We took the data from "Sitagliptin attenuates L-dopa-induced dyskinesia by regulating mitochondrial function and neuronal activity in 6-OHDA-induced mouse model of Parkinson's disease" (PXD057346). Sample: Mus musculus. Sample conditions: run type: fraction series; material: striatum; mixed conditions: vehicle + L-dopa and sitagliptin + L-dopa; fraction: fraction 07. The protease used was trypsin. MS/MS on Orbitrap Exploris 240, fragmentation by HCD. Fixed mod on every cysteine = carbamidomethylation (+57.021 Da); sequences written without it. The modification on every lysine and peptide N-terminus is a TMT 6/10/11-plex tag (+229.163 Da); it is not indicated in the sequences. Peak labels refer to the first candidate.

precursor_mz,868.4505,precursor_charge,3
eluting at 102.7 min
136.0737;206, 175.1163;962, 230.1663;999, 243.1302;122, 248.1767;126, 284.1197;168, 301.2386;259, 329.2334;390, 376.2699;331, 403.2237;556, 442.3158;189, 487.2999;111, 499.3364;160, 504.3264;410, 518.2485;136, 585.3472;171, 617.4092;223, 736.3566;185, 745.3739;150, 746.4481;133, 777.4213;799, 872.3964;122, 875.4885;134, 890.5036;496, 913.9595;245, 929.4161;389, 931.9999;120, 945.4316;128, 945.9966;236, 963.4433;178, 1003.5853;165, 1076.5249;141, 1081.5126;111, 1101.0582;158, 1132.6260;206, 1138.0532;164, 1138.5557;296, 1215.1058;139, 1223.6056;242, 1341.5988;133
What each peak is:
mz,ion
136.0737,immonium Y
175.1163,y1
230.1663,cleaved tag
243.1302,internal LE
301.2386,a1
329.2334,b1
403.2237,y3
442.3158,b2
499.3364,b3
518.2485,y4
736.3566,y12²⁺
777.4213,b5
872.3964,y7
890.5036,b6
913.9595,y15²⁺
929.4161,y8
1003.5853,b7
1081.5126,y18²⁺
1101.0582,b17²⁺
1132.6260,b8
1138.0532,y19²⁺
1138.5557,y19²⁺ iso1
1215.1058,b19²⁺
1341.5988,y11-NH3
Sequences that fit:
1. VLGYDLLELCLRGPQEDLDR (confident)
Modified residues: only the fixed ones
Elemental formula: C111[13C]4H188N29[15N]O36S
Monoisotopic mass: 2602.3628 Da
Error: -12.7 ppm
Matched intensity: 72%
Organism: Mus musculus
Order taken from the database: Y4-D5, L9-R12, P14-E16, L18-D19